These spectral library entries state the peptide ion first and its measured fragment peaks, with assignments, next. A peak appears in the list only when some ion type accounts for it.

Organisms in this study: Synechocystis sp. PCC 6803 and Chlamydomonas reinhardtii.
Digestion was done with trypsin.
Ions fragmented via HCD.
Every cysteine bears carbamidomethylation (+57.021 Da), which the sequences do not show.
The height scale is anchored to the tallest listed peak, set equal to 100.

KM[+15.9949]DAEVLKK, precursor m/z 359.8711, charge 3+
129.102,100 = y1-H2O;
130.086,11 = y1-NH3;
147.112,26 = y1;
194.649,6 = y3++;
212.139,7 = b2-CH4SO;
242.186,18 = int LK;
244.183,12 = y4++;
257.197,4 = y2-H2O;
258.181,5 = y2-NH3;
259.111,5 = b2-NH3;
263.069,7 = int M[+15.9949]D;
275.207,43 = y2;
299.700,5 = y5-H2O++;
334.106,10 = int M[+15.9949]DA;
344.224,7 = y6++;
354.195,4 = precursor-NH3+++;
374.138,6 = b3-NH3;
388.291,38 = y3;
391.165,21 = b3;
398.201,9 = b4-CH4SO;
445.173,8 = b4-NH3;
462.201,24 = b4;
463.149,4 = int M[+15.9949]DAE;
487.359,19 = y4;
527.245,12 = b5-CH4SO;
574.216,11 = b5-NH3;
591.242,28 = b5;
616.402,8 = y5;
687.437,6 = y6
P(correct): 99%

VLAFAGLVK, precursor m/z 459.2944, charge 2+
185.165,100 = a2;
213.160,22 = b2;
246.181,11 = y2;
389.218,10 = int FAGL;
416.285,15 = y4;
487.323,22 = y5;
634.389,28 = y6;
705.427,90 = y7;
818.518,20 = y8
P(correct): 99%

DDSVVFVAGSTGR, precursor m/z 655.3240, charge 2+
120.080,6 = imm F;
175.118,10 = y1;
231.060,24 = b2;
247.145,8 = int VF;
300.082,50 = b3-H2O;
318.092,35 = b3;
389.167,9 = a4;
399.150,30 = b4-H2O;
417.161,19 = b4;
477.240,31 = y5;
516.233,6 = b5;
548.276,45 = y6;
647.344,43 = y7;
794.414,100 = y8;
893.480,72 = y9
P(correct): 99%

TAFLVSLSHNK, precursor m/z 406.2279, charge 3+
120.081,100 = imm F;
145.097,98 = a2;
173.092,35 = b2;
261.158,31 = y2;
392.717,15 = y7++;
485.246,25 = y4;
685.360,45 = y6;
784.429,44 = y7;
897.512,13 = y8
P(correct): 99%